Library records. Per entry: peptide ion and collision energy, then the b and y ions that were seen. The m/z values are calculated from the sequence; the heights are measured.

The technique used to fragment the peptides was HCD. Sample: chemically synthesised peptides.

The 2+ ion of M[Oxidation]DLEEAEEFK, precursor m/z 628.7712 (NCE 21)
1) 147.113: 20% y1
2) 263.070: 64% b2
3) 294.181: 35% y2
4) 376.154: 70% b3
5) 423.224: 14% y3
6) 505.196: 28% b4
7) 552.266: 14% y4
8) 623.304: 46% y5
9) 634.239: 17% b5
10) 752.346: 49% y6
11) 881.389: 100% y7
12) 963.361: 22% b8
13) 994.473: 46% y8
14) 1109.500: 18% y9

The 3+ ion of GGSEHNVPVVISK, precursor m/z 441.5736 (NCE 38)
1) 115.050: 19% b2
2) 147.113: 62% y1
3) 234.145: 100% y2
4) 321.713: 20% y6 2+
5) 347.229: 47% y3
6) 446.297: 43% y4
7) 468.184: 29% b5
8) 545.366: 23% y5
9) 582.227: 37% b6
10) 642.419: 36% y6
11) 681.295: 42% b7

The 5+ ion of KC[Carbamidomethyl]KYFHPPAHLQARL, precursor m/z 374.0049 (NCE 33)
1) 132.102: 11% y1
2) 288.203: 7% y2
3) 289.133: 22% b2
4) 300.695: 2% y5 2+
5) 321.162: 2% b7 3+
6) 334.866: 29% y9 3+
7) 359.240: 47% y3
8) 369.224: 73% y6 2+
9) 380.553: 5% y10 3+
10) 404.743: 23% y7 2+
11) 432.713: 8% b6 2+
12) 453.269: 88% y8 2+
13) 481.239: 5% b7 2+
14) 487.299: 100% y4
15) 501.796: 83% y9 2+
16) 565.284: 7% b9 2+
17) 570.325: 3% y10 2+
18) 600.383: 53% y5
19) 737.442: 18% y6
20) 808.479: 16% y7
21) 864.419: 2% b6
22) 905.532: 13% y8